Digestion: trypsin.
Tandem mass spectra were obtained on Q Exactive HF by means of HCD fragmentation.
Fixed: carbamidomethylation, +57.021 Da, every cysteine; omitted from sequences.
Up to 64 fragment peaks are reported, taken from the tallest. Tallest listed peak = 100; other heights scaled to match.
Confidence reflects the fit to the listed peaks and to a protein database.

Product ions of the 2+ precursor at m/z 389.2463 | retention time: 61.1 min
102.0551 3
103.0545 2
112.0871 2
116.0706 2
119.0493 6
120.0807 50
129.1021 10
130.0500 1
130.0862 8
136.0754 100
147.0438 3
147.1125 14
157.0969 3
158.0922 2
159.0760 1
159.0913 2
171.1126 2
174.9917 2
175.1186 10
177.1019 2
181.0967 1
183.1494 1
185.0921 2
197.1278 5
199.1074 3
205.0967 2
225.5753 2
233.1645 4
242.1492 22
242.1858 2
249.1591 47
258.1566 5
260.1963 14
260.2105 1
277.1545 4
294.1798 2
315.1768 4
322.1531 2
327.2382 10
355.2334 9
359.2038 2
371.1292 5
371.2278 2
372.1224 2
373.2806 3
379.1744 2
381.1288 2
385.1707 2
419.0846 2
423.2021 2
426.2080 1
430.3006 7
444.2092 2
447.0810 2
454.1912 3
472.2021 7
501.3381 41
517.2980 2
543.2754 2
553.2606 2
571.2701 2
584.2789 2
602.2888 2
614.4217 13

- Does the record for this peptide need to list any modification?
  No, nothing to report.

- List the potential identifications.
  YIAGLIK
Chance of being right: 0.99

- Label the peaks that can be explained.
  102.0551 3 none
103.0545 2 none
112.0871 2 none
116.0706 2 none
119.0493 6 none
120.0807 50 none
129.1021 10 y1-18
130.0500 1 none
130.0862 8 y1-17
136.0754 100 Y immonium
147.0438 3 none
147.1125 14 y1
157.0969 3 none
158.0922 2 none
159.0760 1 none
159.0913 2 none
171.1126 2 internal GL
174.9917 2 none
175.1186 10 none
177.1019 2 none
181.0967 1 none
183.1494 1 none
185.0921 2 none
197.1278 5 none
199.1074 3 none
205.0967 2 none
225.5753 2 none
233.1645 4 none
242.1492 22 internal IAG
242.1858 2 y2-18
249.1591 47 a2
258.1566 5 none
260.1963 14 y2
260.2105 1 none
277.1545 4 b2
294.1798 2 none
315.1768 4 none
322.1531 2 none
327.2382 10 none
355.2334 9 internal IAGL
359.2038 2 none
371.1292 5 none
371.2278 2 none
372.1224 2 none
373.2806 3 y3
379.1744 2 none
381.1288 2 none
385.1707 2 none
419.0846 2 none
423.2021 2 none
426.2080 1 none
430.3006 7 y4
444.2092 2 none
447.0810 2 none
454.1912 3 none
472.2021 7 none
501.3381 41 y5
517.2980 2 none
543.2754 2 none
553.2606 2 none
571.2701 2 none
584.2789 2 none
602.2888 2 none
614.4217 13 y6